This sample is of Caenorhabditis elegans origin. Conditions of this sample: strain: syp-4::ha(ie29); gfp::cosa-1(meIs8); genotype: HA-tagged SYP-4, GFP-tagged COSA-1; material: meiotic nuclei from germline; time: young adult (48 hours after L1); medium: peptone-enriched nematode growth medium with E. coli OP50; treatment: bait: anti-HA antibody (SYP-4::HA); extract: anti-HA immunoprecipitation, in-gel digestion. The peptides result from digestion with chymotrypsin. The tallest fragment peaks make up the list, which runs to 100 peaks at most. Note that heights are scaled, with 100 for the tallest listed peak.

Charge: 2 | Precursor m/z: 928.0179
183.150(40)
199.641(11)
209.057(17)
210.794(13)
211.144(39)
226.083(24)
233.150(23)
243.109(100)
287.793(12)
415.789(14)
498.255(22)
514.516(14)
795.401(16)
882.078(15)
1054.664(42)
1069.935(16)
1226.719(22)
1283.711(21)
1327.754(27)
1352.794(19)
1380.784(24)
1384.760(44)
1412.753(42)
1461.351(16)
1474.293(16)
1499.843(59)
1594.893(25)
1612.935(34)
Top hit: NQITATGDIRGIATPIIT 0.90
Modifications: none; Molecular formula: C80H139N23O27; Theoretical neutral mass: 1854.0211 Da; Share of listed intensity explained: 68%; Cleavages seen: 7 of 17; Species: Caenorhabditis elegans; Neutral mass: 1854.021 Da; Cleavage: one end was not made by the enzyme; Residues the ladder does not order: N1-Q2, T4-A5, G7-D8, I9-T14, P15-I16, I17-T18
Annotation:
183.150	PI-CO internal
211.144	PI internal
226.083	b2-NH3
233.150	y2
243.109	b2
1054.664	y10
1226.719	y12
1327.754	y13
1380.784	y14-H2O
1384.760	a14
1412.753	b14
1499.843	y15
1612.935	y16